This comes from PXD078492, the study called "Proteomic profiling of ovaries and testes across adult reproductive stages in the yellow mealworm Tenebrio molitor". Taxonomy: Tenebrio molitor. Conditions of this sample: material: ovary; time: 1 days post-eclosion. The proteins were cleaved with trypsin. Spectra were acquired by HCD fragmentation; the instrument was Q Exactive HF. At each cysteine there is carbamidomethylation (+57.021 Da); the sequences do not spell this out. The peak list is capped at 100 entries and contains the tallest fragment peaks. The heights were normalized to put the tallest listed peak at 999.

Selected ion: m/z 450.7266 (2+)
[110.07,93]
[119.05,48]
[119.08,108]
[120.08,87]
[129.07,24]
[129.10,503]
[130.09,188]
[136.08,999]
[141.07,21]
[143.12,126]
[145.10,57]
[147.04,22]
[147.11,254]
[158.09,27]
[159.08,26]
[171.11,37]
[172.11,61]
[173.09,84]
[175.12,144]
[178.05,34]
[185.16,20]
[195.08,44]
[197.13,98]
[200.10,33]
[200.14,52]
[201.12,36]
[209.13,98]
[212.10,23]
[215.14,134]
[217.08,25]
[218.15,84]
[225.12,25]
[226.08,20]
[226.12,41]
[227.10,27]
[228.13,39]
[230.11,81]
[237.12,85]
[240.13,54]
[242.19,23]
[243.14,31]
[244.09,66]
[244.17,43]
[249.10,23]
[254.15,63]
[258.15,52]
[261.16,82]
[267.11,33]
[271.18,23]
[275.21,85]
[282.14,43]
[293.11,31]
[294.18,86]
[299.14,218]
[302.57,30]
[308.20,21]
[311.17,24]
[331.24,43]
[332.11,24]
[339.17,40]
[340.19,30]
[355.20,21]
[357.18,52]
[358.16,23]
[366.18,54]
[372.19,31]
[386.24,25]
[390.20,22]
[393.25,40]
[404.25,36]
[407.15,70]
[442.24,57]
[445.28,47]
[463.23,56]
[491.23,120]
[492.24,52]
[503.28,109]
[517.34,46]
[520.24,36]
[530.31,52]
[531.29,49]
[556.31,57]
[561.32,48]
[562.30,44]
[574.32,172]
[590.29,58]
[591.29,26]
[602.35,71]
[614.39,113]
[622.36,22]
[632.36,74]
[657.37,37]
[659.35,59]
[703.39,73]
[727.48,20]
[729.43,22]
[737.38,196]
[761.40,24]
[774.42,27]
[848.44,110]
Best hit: YYENLAK
Confidence: high, 99%
Chemical formula: C42H61N9O13
Theoretical neutral mass: 899.4389 Da
Precursor mass error: -0.3 ppm
Explained intensity: 42%
Backbone bonds with an ion: 6 of 6
Precursor neutral mass: 899.439 Da
Residues the ladder does not order: none
Annotated peaks: 129.10: y1-H2O, 130.09: y1-NH3, 136.08: imm(Y), 147.11: y1, 200.14: y2-H2O, 201.12: y2-NH3, 218.15: y2, 299.14: a2, 331.24: y3, 339.17: internal ENL-H2O, 357.18: internal ENL, 407.15: internal YEN, 445.28: y4, 520.24: internal YENL, 556.31: y5-H2O, 574.32: y5, 737.38: y6